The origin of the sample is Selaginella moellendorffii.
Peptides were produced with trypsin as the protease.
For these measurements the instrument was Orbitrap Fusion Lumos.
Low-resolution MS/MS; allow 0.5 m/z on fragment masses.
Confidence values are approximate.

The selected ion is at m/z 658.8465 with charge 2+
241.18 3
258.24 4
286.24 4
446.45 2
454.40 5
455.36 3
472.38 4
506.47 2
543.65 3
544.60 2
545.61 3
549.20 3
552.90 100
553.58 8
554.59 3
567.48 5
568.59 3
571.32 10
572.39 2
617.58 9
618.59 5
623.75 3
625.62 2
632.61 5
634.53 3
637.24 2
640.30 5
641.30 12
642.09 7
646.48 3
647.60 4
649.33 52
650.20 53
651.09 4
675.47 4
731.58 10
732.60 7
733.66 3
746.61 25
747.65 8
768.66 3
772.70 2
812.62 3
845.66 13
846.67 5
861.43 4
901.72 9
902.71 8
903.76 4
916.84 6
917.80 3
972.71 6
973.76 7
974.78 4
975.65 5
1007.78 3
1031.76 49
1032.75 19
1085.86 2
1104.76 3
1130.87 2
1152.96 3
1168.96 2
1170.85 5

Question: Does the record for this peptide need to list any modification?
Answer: No reportable modification.

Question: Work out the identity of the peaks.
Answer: {"446.45": "y4", "545.61": "y5 +V", "632.61": "y6 +S", "746.61": "y7 +N", "845.66": "y8 +V", "916.84": "y9 +A", "1031.76": "y10 +D", "1130.87": "y11 +V", "286.24": "b2 +WV", "472.38": "b4 +DA", "571.32": "b5 +V", "772.70": "b7 +NS", "1170.85": "b11", "454.40": "b4-H2O", "553.58": "b5-H2O", "258.24": "a2", "650.20": "parent-H2O++", "554.59": "b5-H2O 13C", "572.39": "b5 13C", "747.65": "y7 13C", "846.67": "y8 13C", "917.80": "y9 13C", "1032.75": "y10 13C"}

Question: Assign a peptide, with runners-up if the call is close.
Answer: WVDAVNSVDAIK (confidence 0.99)

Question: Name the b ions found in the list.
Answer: b2, b4, b5, b7 and b11.

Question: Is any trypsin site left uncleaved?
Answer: None were missed.

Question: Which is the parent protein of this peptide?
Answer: glutathione transferase (SELMODRAFT_407378, D8R5E7), residues 242 to 253 (other genes whose proteins hold it: 8).

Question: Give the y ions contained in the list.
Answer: y4, y5, y6, y7, y8, y9, y10 and y11.